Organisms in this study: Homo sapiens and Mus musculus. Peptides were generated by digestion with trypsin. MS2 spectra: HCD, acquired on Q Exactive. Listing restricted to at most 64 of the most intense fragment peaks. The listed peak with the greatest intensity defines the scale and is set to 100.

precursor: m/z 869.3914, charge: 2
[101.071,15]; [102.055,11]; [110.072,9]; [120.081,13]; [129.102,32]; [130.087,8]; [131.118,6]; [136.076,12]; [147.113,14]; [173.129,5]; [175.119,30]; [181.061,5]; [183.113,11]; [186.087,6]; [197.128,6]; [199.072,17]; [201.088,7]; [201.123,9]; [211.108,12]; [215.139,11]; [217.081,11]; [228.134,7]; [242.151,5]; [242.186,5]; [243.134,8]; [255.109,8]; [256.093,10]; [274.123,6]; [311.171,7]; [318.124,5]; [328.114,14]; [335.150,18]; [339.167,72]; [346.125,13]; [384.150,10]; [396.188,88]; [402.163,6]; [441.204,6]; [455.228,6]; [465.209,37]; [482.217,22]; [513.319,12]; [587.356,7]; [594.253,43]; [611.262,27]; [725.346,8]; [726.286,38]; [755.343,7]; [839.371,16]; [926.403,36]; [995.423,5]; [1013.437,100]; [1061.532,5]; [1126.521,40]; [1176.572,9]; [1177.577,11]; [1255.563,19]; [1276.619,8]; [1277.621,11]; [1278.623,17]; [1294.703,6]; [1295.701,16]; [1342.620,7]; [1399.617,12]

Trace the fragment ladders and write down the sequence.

With a charge of 2+, the precursor at m/z 869.3914 amounts to 1736.768 Da as a neutral molecule.

Series: y; read from: C-terminus; start: water plus a proton (19.018):
y1 175.119: +156.101 = R
y2 335.150: +160.031 = C(+57.02)
y3 482.217: +147.067 = F
y4 611.262: +129.045 = E
y5 726.286: +115.024 = D
y6 839.371: +113.085 = L/I
y7 926.403: +87.032 = S
y8 1013.437: +87.034 = S
y9 1126.521: +113.084 = L/I
y10 1255.563: +129.042 = E
y12 1399.617: +144.054 = a gap that fits G + S (order open)
From the last y ion up to MH+: 338.16 = a gap, left open

We read the b series from the N-terminus, starting from a proton (1.007):
b? 211.108: +210.101 = a gap, left open
b? 339.167: +128.059 = Q
b? 396.188: +57.021 = G
b? 725.346: +329.158 = a gap, left open

Across the two ladders, b 396.188 to the complement of y 1255.563: 87.03 = S

From these steps alone: [210.101 Da]QGSELSSLDEFC[Carbamidomethyl]R. Mass does not tell L from I, so L stands for either.

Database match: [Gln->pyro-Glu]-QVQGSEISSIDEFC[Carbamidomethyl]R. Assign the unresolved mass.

The gap of 210.101 is [Gln->pyro-Glu]-QV, calculated 210.100.
Calculated mass 1736.768 Da; observed 1736.768 Da.

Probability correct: 99%
Labelled peaks:
* 1013.437 = y8+
* 396.188 = b4+
* 339.167 = b3+
* 594.253 = b6-H2O+
* 1126.521 = y9+
* 726.286 = y5+
* 465.209 = b5-H2O+
* 926.403 = y7+
* 175.119 = y1+
* 611.262 = y4+
* 482.217 = y3+
* 1255.563 = y10+
* 335.150 = y2+
* 199.072 = internal-SE-H2O
* 839.371 = y6+
* 101.071 = Q immonium
* 120.081 = F immonium
* 211.108 = b2+
* 1399.617 = y12+
* 183.113 = a2+
* 215.139 = internal-EI-CO
* 102.055 = E immonium
* 217.081 = internal-SE
* 201.123 = internal-IS
* 243.134 = internal-EI
* 725.346 = b7+
* 228.134 = internal-VQ
* 755.343 = y13-H2O++
* 311.171 = a3+
* 186.087 = internal-QG
* 402.163 = internal-QGSE
* 318.124 = y2-NH3+
* 995.423 = y8-H2O+
* 173.129 = internal-IS-CO